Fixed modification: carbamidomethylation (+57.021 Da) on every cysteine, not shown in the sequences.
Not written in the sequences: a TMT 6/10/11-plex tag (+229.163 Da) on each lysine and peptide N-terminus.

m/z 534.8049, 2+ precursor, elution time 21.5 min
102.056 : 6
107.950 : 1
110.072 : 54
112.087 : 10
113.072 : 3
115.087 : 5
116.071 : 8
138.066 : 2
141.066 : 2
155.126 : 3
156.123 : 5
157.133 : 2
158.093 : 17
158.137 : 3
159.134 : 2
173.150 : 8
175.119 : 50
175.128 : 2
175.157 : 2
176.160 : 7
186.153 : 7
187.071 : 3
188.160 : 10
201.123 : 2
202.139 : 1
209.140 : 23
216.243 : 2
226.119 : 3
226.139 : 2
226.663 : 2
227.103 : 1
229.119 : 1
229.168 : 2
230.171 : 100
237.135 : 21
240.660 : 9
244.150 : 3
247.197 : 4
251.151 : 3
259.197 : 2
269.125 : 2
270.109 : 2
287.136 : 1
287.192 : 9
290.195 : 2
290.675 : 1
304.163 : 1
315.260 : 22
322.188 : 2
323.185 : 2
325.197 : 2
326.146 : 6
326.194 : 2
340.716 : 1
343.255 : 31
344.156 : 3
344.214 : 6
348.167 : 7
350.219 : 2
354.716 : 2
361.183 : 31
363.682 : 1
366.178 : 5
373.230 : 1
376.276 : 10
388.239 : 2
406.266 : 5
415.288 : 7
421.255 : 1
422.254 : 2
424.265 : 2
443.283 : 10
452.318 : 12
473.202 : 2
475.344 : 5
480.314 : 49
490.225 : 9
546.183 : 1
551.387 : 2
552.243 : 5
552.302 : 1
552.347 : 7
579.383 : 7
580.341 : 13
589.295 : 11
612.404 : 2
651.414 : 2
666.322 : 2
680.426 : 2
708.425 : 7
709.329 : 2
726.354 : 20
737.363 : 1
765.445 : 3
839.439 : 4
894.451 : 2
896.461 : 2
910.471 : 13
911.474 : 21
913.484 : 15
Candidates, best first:
- LHVEGER (99%)
Mods: only the fixed ones
Formula: C43[13C]4H78N13[15N]O14
Calculated monoisotopic mass: 1067.5926 Da
Precursor error: +2.4 ppm
Explained intensity: 65%
Backbone bonds with an ion: 6 of 6
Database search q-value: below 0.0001
From protein: Laminin subunit beta-1 (Lamb1, P02469)
Protein positions: 430-436
Order not shown by the fragments: none
Peaks accounted for: 102.056 [imm. E]; 110.072 [imm. H]; 112.087 [imm. R-NH3]; 158.093 [y1-NH3]; 175.119 [y1]; 187.071 [internal-EG]; 201.123 [internal-VE-CO]; 209.140 [internal-HV-CO]; 229.119 [internal-VE]; 230.171 [tag ion]; 237.135 [internal-HV]; 287.136 [y2-NH3]; 304.163 [y2]; 315.260 [a1]; 343.255 [b1]; 344.156 [y3-NH3]; 348.167 [internal-HVE-H2O]; 354.716 [b4^2+]; 361.183 [y3]; 363.682 [y6^2+]; 366.178 [internal-HVE]; 452.318 [a2]; 473.202 [y4-NH3]; 480.314 [b2]; 490.225 [y4]; 551.387 [a3]; 579.383 [b3]; 589.295 [y5]; 680.426 [a4]; 708.425 [b4]; 709.329 [y6-NH3]; 726.354 [y6]; 765.445 [b5]

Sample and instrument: Sample origin: Mus musculus. Digestion enzyme: trypsin. Spectra were acquired on Q Exactive HF.